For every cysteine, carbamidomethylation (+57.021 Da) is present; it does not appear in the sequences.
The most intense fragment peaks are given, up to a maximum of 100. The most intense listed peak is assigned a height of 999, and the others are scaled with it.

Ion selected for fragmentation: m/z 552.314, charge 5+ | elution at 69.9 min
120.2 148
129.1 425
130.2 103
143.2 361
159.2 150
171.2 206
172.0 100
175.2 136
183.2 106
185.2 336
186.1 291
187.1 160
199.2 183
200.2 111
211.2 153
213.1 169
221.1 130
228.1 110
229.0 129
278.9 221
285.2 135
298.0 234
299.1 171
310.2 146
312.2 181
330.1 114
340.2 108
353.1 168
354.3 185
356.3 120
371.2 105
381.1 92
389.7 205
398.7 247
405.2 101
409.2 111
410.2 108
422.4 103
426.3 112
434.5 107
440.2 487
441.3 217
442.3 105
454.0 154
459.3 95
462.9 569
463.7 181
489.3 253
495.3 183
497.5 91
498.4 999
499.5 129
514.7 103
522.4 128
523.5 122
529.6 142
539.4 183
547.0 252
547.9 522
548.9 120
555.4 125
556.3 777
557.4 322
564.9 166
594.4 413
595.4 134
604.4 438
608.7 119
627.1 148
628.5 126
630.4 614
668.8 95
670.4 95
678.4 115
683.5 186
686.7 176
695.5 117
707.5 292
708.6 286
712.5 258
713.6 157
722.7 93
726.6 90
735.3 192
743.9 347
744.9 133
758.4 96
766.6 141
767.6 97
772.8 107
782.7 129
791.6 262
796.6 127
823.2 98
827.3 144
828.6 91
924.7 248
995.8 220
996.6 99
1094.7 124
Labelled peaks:
175.2,y1 +R
440.2,y3 +HK
555.4,y4 +D
683.5,y5 +Q
796.6,y6 +L
462.9,y8++ +GA
498.4,y9++ +A
1094.7,y10 +V
547.9,y10++
604.4,y11++ +I
791.6,y15++
495.3,b5
594.4,b6 +V
298.0,b6++
707.5,b7 +L
354.3,b7++
285.2,y2-H2O
595.4,b6 M+1
Call: GKPIVVLVNGGAASASEIVAGALQDHKR (confidence 99%)
Backbone bonds with an ion: 13 of 27
Order not fixed by the main ion series: G1-V5, V8-A13, S14-E17, G21-A22, H26-K27

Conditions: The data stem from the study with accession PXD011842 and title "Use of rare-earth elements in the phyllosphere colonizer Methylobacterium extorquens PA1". The analysed material came from Methylorubrum extorquens PA1. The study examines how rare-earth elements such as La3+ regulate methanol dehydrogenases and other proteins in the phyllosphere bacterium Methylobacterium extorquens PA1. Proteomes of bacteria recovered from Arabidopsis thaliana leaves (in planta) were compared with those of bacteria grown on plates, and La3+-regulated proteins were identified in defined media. Experimental condition: strain: PA1; material: bacterial cells. Peptides were produced with trypsin as the protease. Acquisition: HCD on Orbitrap Fusion. Fragment tolerance: 0.5 m/z.